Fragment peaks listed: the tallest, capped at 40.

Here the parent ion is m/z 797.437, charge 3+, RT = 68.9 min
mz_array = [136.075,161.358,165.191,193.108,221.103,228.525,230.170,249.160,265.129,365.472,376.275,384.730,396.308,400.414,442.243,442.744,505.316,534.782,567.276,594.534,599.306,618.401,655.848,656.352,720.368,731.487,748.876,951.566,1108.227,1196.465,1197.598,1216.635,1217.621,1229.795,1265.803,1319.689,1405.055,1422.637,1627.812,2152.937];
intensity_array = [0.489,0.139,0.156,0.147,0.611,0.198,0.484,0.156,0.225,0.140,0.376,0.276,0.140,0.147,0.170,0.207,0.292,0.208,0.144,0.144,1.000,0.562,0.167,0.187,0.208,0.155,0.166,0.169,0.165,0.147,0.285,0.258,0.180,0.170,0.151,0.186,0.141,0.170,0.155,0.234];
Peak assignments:
376.275  y1+ +K(+229.16)
505.316  y2+ +E
618.401  y3+ +L
731.487  y4+ +I
951.566  y6+ +GY
384.730  b5++
442.243  b6++ +D
534.782  b9++ +GGA
1197.598  b10+ +E
599.306  b10++
655.848  b11++ +I
720.368  b12++ +E
748.876  b13++ +G
136.075  Imm-Y
230.170  intact tag
656.352  b11++ isotope
Proposed sequence: (+229.16)-ARPVDDGGAEIEGYILEK(+229.16) (secure)
Mods: a TMT 6/10/11-plex tag on the N-terminus and a TMT 6/10/11-plex tag on K18
Formula: C100[13C]8H174N24[15N]2O34
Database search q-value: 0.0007
Species: Oryctolagus cuniculus
Observed mass: 2389.289 Da
Cleavage: one end was not made by the enzyme

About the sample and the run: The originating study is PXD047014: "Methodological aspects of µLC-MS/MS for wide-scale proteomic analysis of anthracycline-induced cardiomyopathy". Organism: Oryctolagus cuniculus. Sample conditions: strain: New Zealand White; material: left ventricular myocardium; tmt channels: daunorubicin-treated and saline control, 3 animals each. Proteins were subjected to digestion with trypsin. MS instrument: Q Exactive | fragmentation: HCD.